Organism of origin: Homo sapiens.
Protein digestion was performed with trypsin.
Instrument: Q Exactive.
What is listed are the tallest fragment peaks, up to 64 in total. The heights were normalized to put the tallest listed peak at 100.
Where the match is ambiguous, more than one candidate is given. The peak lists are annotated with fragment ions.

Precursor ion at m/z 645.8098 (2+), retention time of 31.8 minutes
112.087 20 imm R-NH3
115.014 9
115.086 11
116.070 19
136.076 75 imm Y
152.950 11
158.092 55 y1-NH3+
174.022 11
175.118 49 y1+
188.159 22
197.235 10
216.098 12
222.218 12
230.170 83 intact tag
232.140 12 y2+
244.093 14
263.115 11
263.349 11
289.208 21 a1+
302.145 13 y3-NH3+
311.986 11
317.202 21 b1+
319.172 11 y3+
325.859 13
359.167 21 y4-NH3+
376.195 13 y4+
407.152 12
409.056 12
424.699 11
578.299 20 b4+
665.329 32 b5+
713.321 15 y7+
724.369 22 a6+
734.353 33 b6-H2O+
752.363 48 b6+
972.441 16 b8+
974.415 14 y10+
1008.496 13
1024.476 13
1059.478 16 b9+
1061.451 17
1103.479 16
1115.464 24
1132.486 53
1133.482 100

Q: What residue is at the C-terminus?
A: That is arginine (R).

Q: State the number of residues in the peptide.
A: Length: 11 residues.

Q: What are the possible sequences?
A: [TMT6plex]-SSSSSSYGSGR [0.99]